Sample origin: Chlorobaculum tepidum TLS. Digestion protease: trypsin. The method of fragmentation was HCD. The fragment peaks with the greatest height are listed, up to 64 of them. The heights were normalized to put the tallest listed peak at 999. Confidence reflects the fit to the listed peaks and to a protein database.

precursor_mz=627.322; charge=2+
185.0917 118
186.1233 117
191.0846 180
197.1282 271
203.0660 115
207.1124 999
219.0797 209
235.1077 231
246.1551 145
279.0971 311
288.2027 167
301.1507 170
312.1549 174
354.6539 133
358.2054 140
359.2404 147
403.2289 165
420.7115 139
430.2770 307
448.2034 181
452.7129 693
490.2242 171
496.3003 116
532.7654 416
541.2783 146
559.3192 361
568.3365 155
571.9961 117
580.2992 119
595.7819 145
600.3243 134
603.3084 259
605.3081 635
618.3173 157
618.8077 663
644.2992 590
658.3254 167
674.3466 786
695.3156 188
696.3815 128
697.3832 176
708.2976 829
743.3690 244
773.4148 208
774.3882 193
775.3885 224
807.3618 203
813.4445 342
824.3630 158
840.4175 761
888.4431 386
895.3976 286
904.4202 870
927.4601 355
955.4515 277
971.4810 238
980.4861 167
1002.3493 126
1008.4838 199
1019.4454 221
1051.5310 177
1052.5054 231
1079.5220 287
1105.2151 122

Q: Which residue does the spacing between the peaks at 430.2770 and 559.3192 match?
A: Between the peaks lies a gap of 129.0422, matching glutamate (E), for which the residue mass is 129.0426.

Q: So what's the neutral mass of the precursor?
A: The value is 1252.629 Da, the product of (m/z − 1.00728) and 2.

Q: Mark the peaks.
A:
y2+	246.16
y3+	359.24
y4+	430.28
y5+	559.32
y6+	674.35
y9++	541.28
b5+	580.30
b6+	695.32
b7+	824.36
b8+	895.40
b8++	448.20
b9+	1008.48
b10+	1079.52
y8-NH3+	927.46
y9-NH3++	532.77
a9+	980.49
a10+	1051.53
parent-H2O++	618.32
parent-NH3++	618.81

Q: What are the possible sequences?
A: TAHNRDEAIAR
Estimated probability: 99%

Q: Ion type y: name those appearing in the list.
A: y2, y3, y4, y5, y6 and y9.

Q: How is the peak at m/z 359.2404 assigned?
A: m/z: 359.2404 | Ion: y3+ | Description: the last 3 residues (IAR), charge 1+